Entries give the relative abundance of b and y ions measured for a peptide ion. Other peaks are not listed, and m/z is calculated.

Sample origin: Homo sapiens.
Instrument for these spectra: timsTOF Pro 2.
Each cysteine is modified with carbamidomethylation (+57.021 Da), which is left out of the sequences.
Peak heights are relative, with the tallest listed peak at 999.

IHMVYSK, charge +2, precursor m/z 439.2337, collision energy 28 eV
251.150 677 b_2
382.191 184 b_3
397.208 308 y_3
481.259 175 b_4
496.277 175 y_4
627.317 999 y_5
644.323 242 b_5
731.354 255 b_6
764.376 322 y_6

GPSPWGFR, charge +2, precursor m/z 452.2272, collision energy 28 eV
242.114 190 b_3
322.187 186 y_2
339.166 242 b_4
379.209 215 y_3
565.288 272 y_4
662.341 999 y_5
749.373 426 y_6

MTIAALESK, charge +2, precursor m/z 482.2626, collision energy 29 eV
363.187 351 y_3
417.217 419 b_4
547.309 266 y_5
618.346 999 y_6
731.430 198 y_7
832.477 558 y_8

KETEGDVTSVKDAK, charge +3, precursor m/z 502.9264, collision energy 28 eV
218.150 250 y_2
333.177 345 y_3
374.714 552 y_7²⁺
424.248 328 y_8²⁺
430.703 380 b_8²⁺
461.272 312 y_4
488.235 326 b_4
510.272 445 y_10²⁺
545.257 159 b_5
560.340 259 y_5
574.793 183 y_11²⁺
625.317 328 y_12²⁺
645.315 999 b_12²⁺
647.372 859 y_6
660.284 680 b_6
680.833 533 b_13²⁺
689.838 352 y_13²⁺
748.420 376 y_7
759.352 283 b_7
847.488 390 y_8
860.400 247 b_8
1019.537 354 y_10
1046.500 26 b_10
1148.579 138 y_11

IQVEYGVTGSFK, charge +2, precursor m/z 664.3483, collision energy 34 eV
242.150 999 b_2
341.218 782 b_3
381.213 767 y_3
633.324 890 b_5
695.372 601 y_7
789.414 398 b_7
858.436 673 y_8
890.462 340 b_8
987.478 601 y_9
1086.547 760 y_10

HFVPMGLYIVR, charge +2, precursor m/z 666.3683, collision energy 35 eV
285.135 699 b_2
384.203 999 b_3
782.402 749 b_7
851.481 649 y_7
948.534 692 y_8
1047.602 542 y_9
1194.670 471 y_10

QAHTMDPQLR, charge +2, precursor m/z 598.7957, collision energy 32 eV
337.162 595 b_3
513.314 757 y_4
628.341 404 y_5
684.277 999 b_6
759.382 450 y_6
860.429 664 y_7
997.488 352 y_8